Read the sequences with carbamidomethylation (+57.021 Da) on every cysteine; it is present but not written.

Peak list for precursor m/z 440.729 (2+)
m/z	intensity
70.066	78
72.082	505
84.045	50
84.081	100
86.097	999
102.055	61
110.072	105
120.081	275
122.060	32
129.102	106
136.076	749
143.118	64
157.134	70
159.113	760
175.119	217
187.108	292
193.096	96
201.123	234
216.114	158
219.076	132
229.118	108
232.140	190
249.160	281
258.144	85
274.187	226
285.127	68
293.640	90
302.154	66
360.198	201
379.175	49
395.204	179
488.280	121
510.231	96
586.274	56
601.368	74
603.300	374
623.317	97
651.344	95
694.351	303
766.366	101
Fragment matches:
175.119 → y1
232.140 → y2
395.204 → y3
510.231 → y4
623.317 → y5
694.351 → y6
187.108 → b2
258.144 → b3
159.113 → a2
201.123 → LD-28 internal
229.118 → LD internal
72.082 → imm V
86.097 → imm L/I
136.076 → imm Y
Assignment: SVALDYGR
Confidence: secure
PTMs: none | Molecular formula: C38H61N11O13 | Monoisotopic mass: 879.4450 Da | Bond coverage: 6 of 7 | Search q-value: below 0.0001 | Observed mass: 879.443 Da

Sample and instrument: organism=Caulobacter vibrioides. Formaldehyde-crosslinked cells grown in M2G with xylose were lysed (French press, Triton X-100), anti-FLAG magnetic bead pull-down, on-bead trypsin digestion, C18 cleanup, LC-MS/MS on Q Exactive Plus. Experimental condition: strain: NA1000 derivative; material: cells; extract: anti-FLAG co-immunoprecipitation after formaldehyde crosslinking. Protease used: trypsin. Spectra were recorded on Q Exactive Plus using HCD fragmentation.